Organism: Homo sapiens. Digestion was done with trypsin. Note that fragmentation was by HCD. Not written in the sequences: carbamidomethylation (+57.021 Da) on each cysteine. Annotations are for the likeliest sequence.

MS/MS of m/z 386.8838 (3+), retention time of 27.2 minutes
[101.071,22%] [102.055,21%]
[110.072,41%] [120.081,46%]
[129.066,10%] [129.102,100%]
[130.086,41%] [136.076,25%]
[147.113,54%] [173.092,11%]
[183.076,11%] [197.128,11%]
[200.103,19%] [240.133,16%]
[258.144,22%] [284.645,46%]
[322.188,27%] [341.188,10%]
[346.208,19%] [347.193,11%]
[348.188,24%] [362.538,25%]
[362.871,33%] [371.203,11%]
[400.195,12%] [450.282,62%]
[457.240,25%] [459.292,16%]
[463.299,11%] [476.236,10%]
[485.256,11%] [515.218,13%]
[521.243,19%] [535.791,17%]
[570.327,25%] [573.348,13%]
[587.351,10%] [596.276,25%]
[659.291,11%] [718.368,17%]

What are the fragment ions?
147.11  y1 +K
347.19  y3 +AE
476.24  y4 +E
718.37  y6 +EI
200.10  b2 +AQ
570.33  b5 +LKE
129.10  y1-H2O
130.09  y1-NH3
258.14  y2-H2O
535.79  y9-NH3^2
183.08  b2-NH3
101.07  imm Q
102.06  imm E

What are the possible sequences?
AQLKEIEAEK (99%)
Probable second peptide in the scan: KEQALQLAQK, charge 3, m/z 386.23; its peaks: y3 346.21, b4 457.24, y4 459.29, y5 587.35